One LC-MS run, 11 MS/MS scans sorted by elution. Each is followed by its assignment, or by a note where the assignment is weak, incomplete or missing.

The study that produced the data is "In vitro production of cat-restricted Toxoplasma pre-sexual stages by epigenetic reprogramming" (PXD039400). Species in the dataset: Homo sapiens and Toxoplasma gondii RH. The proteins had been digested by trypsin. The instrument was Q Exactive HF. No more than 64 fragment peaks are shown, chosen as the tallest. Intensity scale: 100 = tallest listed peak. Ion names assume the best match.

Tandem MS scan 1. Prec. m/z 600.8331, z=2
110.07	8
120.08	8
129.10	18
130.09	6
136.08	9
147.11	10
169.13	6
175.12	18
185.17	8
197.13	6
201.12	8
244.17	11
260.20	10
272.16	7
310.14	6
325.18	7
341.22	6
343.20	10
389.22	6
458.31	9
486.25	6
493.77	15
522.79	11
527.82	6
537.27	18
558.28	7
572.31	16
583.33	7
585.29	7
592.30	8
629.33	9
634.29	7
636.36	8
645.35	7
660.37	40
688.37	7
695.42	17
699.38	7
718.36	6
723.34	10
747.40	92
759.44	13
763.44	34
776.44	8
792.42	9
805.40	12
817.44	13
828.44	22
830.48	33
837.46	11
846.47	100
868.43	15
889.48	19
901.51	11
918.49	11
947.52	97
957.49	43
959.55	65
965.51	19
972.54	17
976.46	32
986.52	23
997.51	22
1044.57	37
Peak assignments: 175.12: y1 +R; 458.31: y4 +VLA; 660.37: y6 +SD; 747.40: y7 +S; 846.47: y8 +V; 947.52: y9 +T; 1044.57: y10 +P; 522.79: y10++; 129.10: a2
Call: GVPTVSSDVLAR (95%)
Molecular formula: C51H89N15O18
Cleavages seen: 7 of 11
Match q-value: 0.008
Observed mass: 1199.652 Da
Order not shown by the fragments: G1-V2, S7-D8, V9-A11

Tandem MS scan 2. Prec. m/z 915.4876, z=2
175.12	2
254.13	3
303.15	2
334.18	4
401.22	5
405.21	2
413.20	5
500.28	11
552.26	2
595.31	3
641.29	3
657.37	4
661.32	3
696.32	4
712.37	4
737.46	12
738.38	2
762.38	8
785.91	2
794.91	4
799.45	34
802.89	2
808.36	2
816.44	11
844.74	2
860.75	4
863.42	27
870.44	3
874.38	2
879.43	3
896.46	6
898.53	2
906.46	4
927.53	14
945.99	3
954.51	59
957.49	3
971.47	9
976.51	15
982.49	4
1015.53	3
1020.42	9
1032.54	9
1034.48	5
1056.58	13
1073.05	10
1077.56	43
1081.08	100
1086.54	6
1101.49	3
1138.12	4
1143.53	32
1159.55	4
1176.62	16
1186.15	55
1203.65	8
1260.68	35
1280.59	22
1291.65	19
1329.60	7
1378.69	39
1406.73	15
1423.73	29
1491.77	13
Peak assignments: none made
Call: not identified
Observed mass: 1828.961 Da
Some peaks fit a peptide that may have been co-isolated: GIYAYGFEKPSAIQQR (2+), giving 175.12: y1; 334.18: b3; 405.21: b4; 799.45: y7; 927.53: y8; 1056.58: y9; 1203.65: y10; 1260.68: y11; 1423.73: y12

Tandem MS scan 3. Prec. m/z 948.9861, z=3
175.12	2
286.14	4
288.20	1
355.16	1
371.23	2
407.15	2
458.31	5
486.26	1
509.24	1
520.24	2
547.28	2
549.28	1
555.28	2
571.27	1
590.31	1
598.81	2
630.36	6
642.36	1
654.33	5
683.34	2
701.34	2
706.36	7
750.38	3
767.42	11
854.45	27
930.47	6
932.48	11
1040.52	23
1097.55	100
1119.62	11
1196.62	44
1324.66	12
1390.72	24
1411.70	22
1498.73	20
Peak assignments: none made
Call: none found
Observed mass: 2843.936 Da
Some peaks fit a peptide that may have been co-isolated: LGDLSSQVGWSHGDLVAR (2+), giving 175.12: y1; 286.14: b3; 458.31: y4; 486.26: b5; 767.42: y7; 854.45: y8; 1040.52: y9; 1097.55: y10; 1196.62: y11; 1498.73: y14

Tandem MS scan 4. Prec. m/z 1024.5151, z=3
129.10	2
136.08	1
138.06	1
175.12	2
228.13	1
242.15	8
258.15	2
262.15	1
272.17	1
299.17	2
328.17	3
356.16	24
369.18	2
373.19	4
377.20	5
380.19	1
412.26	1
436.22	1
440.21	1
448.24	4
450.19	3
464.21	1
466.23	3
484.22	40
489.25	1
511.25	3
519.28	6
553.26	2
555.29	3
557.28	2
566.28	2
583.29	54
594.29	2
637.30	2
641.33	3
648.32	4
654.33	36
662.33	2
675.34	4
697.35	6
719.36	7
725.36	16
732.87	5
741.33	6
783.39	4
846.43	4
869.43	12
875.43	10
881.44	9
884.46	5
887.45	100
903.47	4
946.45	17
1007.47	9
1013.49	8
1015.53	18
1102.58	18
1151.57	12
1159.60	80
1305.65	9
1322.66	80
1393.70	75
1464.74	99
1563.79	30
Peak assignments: none made
Call: unassigned
Observed mass: 3070.523 Da

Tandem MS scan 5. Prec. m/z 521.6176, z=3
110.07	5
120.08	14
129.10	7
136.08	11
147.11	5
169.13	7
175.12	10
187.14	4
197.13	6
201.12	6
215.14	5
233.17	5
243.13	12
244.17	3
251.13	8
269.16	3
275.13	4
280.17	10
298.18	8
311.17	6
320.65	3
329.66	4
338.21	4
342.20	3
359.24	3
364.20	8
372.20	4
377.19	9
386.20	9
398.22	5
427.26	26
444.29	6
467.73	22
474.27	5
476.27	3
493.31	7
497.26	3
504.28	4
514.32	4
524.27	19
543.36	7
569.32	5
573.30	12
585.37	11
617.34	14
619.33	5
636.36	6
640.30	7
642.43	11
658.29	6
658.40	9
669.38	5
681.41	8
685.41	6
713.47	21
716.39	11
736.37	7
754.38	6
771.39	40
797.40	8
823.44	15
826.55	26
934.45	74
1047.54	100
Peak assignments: none made
Call: no peptide assigned
Observed mass: 1561.831 Da

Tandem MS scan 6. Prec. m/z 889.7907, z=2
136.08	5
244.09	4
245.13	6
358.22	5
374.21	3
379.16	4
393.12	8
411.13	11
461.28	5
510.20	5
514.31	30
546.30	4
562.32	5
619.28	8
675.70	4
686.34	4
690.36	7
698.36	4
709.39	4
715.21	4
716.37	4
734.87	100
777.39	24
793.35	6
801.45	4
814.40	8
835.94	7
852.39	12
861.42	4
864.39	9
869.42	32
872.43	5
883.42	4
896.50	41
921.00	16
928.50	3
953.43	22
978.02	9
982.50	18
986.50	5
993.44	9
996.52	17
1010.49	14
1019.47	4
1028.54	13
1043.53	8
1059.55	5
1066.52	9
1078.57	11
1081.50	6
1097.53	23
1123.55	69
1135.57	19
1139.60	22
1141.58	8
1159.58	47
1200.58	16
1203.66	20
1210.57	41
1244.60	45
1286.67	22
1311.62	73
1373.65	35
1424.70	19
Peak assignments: none made
Call: unknown
Observed mass: 1777.567 Da
Some peaks fit a peptide that may have been co-isolated: DAGYEFDIC(+57.02)FTSVQK (2+), giving 244.09: b3; 562.32: y5; 709.39: y6; 869.42: y7; 982.50: y8; 1097.53: y9; 1244.60: y10; 1373.65: y11

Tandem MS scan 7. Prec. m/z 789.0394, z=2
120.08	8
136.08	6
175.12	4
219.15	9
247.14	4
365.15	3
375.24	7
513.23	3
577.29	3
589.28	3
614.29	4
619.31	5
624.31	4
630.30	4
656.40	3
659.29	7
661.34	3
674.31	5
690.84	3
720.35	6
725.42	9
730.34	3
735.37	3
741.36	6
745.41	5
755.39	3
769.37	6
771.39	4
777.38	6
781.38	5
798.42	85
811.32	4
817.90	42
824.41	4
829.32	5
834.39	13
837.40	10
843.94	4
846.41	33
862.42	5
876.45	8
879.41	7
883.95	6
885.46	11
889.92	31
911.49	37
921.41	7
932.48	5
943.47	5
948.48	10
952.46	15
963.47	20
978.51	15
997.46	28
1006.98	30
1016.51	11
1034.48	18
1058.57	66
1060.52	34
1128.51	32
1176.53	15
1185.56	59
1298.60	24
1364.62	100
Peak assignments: none made
Call: unidentified
Observed mass: 1576.064 Da

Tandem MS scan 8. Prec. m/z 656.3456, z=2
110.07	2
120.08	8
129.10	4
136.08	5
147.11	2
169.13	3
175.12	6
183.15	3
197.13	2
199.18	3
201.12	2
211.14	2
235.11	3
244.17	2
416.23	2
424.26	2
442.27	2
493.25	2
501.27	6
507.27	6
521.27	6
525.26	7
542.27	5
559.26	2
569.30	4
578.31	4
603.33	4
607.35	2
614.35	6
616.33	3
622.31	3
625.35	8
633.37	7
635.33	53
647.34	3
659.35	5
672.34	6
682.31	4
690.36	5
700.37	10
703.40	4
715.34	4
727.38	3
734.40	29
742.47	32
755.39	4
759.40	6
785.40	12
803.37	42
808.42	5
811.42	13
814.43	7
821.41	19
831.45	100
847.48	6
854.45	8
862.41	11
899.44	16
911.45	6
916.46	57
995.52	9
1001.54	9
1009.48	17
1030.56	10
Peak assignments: none made
Call: unidentified
Observed mass: 1310.677 Da

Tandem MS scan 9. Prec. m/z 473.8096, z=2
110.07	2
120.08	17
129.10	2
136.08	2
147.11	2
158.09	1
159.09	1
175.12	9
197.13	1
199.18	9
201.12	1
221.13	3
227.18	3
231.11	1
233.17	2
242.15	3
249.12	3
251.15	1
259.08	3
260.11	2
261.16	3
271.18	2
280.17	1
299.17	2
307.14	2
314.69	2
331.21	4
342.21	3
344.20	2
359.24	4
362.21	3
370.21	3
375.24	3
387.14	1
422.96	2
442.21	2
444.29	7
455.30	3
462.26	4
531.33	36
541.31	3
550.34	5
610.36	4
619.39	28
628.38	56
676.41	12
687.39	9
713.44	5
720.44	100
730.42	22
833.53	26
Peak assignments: 175.12: y1 +R; 359.24: y3 +AL; 619.39: y5 +FL; 720.44: y6 +T; 833.53: y7 +L; 227.18: b2 +LL; 158.09: y1-NH3; 271.18: y2-NH3; 342.21: y3-NH3; 455.30: y4-NH3; 199.18: a2; 221.13: internal TF-CO; 231.11: internal TF-H2O; 233.17: internal FL-CO; 249.12: internal TF; 261.16: internal FL; 362.21: internal LTF; 120.08: imm. F
Call: LLTFLALR (85%); alternatively another sequence or form (15%)
Molecular formula: C46H79N11O10
Cleavages seen: 5 of 7
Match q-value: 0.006
Observed mass: 945.605 Da
Order not shown by the fragments: F4-L5, A6-L7

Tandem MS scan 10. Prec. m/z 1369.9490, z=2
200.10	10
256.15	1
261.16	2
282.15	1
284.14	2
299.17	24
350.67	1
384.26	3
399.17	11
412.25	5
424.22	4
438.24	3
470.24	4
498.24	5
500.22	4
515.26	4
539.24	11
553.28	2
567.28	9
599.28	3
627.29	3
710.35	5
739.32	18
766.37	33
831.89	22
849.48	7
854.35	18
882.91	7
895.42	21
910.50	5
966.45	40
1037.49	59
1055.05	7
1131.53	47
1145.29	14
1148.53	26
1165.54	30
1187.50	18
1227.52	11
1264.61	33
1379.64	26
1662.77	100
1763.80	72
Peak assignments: none made
Call: no confident match
Observed mass: 2737.883 Da
Some peaks fit a peptide that may have been co-isolated: AQVLPPSGVEGDDFGEGDDDQTITPWDVQAAEGGIDYNK (3+), giving 200.10: b2; 261.16: y2; 299.17: b3; 424.22: y3; 539.24: y4; 766.37: y7; 849.48: b9; 895.42: y8; 966.45: y9; 1037.49: y10; 1165.54: y11; 1264.61: y12; 1379.64: y13; 1662.77: y15

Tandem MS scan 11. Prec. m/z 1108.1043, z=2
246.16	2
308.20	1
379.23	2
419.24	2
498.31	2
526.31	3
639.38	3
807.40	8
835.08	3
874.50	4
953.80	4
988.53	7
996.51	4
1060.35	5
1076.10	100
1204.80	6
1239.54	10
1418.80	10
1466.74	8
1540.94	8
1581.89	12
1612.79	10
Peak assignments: 419.24: y3 +PFR; 874.50: y8; 1418.80: y14; 1581.89: y15 +Y
Call: TAALGGYYGFGGLLSAIALPFR (60%); alternatively another sequence or form (40%)
Observed mass: 2214.194 Da